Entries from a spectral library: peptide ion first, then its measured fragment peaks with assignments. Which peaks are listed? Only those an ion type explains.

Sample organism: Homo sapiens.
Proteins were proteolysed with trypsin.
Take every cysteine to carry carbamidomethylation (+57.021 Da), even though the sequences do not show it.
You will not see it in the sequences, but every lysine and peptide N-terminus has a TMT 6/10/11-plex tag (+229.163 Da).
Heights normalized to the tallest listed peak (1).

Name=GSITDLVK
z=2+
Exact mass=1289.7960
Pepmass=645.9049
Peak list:
[230.170,0.86] whole tag
[259.197,0.04] a1
[287.192,0.22] b1
[346.230,0.07] a2
[374.225,0.34] b2
[376.275,0.52] y1
[459.315,0.16] a3
[475.345,0.24] y2
[487.308,0.09] b3
[588.356,0.06] b4
[588.429,0.49] y3
[703.378,1.00] b5
[804.503,0.23] y5
[816.467,0.41] b6
[1004.613,0.07] y7
How sure: 99%

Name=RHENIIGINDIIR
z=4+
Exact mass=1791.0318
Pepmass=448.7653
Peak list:
[110.071,0.15] imm. H
[158.092,0.17] y1-NH3
[175.119,0.96] y1
[230.077,0.17] internal ND
[271.177,0.16] y2-NH3
[288.204,1.00] y2
[326.690,0.12] b3²⁺
[383.710,0.55] b4²⁺
[386.268,0.07] b1
[401.288,0.62] y3
[440.253,0.16] b5²⁺
[516.314,0.46] y4
[525.308,0.47] b7²⁺
[613.333,0.12] y5-NH3
[630.355,0.68] y5
[766.416,0.17] b4
[783.437,0.16] y7-NH3
[879.502,0.10] b5
[1049.596,0.12] b7
How sure: 99%

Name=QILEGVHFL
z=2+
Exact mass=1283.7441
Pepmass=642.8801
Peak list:
[110.072,1.00] imm. H
[120.081,0.12] imm. F
[230.170,0.05] whole tag
[257.140,0.08] internal HF-CO
[279.170,0.04] y2
[285.135,0.09] internal HF
[294.156,0.02] internal GVH
[330.235,0.03] a1
[358.229,0.13] b1
[416.226,0.05] y3
[443.317,0.03] a2
[471.313,0.17] b2
[584.396,0.10] b3
[713.441,0.12] b4
[770.461,0.48] b5
[841.534,0.15] a6
[869.530,0.29] b6
How sure: 99%

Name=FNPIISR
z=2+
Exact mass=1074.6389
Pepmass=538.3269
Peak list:
[112.087,0.19] imm. R-NH3
[120.081,0.17] imm. F
[158.092,0.11] y1-NH3
[175.119,0.58] y1
[183.149,0.10] internal PI-CO
[211.144,0.10] internal PI
[230.171,0.82] whole tag
[245.125,0.09] y2-NH3
[262.151,0.07] y2
[325.188,0.09] internal NPI
[349.242,0.17] a1
[377.239,0.20] b1
[463.284,0.11] a2
[491.280,1.00] b2
[585.371,0.26] y5
[588.330,0.10] b3
[673.425,0.20] a4
[699.417,0.10] y6
[701.419,0.51] b4
How sure: 99%